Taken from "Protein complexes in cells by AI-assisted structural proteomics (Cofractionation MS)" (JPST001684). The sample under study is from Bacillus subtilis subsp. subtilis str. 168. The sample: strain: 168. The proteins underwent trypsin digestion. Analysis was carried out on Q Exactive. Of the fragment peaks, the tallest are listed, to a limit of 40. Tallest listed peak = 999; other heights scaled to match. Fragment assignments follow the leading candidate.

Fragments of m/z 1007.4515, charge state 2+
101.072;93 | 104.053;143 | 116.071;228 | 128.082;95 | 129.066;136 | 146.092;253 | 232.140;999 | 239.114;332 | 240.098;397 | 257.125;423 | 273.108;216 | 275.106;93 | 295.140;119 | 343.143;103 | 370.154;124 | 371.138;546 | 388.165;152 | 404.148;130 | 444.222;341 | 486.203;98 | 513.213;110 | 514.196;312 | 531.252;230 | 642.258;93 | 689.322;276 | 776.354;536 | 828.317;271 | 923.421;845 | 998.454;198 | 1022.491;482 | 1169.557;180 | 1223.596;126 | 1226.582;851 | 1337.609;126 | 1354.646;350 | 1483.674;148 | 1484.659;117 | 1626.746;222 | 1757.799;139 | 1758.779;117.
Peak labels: y2 +GR (232.140), y4 +PD (444.222), y5 +S (531.252), y7 +GT (689.322), y8 +S (776.354), y9 +F (923.421), y10 +V (1022.491), y11 +F (1169.557), y12 +G (1226.582), y13 +Q (1354.646), y15 +E(+14.02)E (1626.746), b2 +QQ (257.125), b3 +M (388.165), y13-17 (1337.609), b2-18 (239.114), b2-17 (240.098), b3-18 (370.154), b3-17 (371.138), b4-18 (513.213), b4-17 (514.196), b5-18 (642.258), b7-17 (828.317), a1 (101.072), p-18^2+ (998.454), internal-E(+14.02)E (273.108), internal-ME(+14.02) (275.106), internal-ME(+14.02)E (404.148), imm. M (104.053)
Leading candidate: QQME(+14.02)EQGFVFSGTSPDGR
Assignment confidence: 0.90
Theoretical neutral mass: 2012.8898 Da | Precursor mass error: -0.7 ppm | Bond coverage: 12 of 17 | Source protein: CTP synthase (pyrG, P13242) | Species: Bacillus subtilis | Neutral mass: 2012.888 Da